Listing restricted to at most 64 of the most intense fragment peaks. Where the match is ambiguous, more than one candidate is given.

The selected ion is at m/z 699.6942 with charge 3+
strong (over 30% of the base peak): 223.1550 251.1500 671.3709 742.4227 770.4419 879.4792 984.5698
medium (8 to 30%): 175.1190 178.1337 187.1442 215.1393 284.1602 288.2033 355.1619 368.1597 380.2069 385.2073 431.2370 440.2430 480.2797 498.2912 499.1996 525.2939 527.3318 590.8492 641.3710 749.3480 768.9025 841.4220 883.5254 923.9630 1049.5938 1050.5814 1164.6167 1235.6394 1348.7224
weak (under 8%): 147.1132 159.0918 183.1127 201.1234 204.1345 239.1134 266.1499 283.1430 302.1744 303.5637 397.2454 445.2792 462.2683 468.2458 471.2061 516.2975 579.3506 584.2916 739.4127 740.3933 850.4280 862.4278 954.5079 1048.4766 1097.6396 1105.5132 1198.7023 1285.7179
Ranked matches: {"HIFYGMIADGIHTNPAALR": "99%"}
Modified residues: none | Molecular formula: C95H145N27O25S | Calculated mass: 2096.0626 Da | Explained intensity: 55% | Bonds covered: 15 of 18 | Protein match: N-acetylglucosamine-6-phosphate deacetylase (AMDHD2, A7MBC0) | Position in protein: 261-279 | Observed mass: 2096.061 Da
What each peak is: 175.1190 y1, 288.2033 y2, 527.3318 y5, 641.3710 y6, 742.4227 y7, 879.4792 y8, 440.2430 y8(2+), 1049.5938 y10, 525.2939 y10(2+), 1164.6167 y11, 1235.6394 y12, 1348.7224 y13, 740.3933 y14(2+), 768.9025 y15(2+), 850.4280 y16(2+), 923.9630 y17(2+), 251.1500 b2, 749.3480 b6, 862.4278 b7, 1048.4766 b9, 1105.5132 b10, 431.2370 y8-H2O(2+), 516.2975 y10-H2O(2+), 841.4220 y16-H2O(2+), 380.2069 b3-H2O, 223.1550 a2, 239.1134 int HT, 368.1597 int FYG, 499.1996 int FYGM

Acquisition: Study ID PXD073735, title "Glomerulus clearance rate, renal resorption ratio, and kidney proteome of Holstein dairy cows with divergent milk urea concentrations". Sample: Bos taurus. The sample: strain: German Holstein; material: kidney cortex and medulla; medium: total mixed ration, 15% crude protein. Protein cleavage by trypsin. Spectra from Q Exactive HF.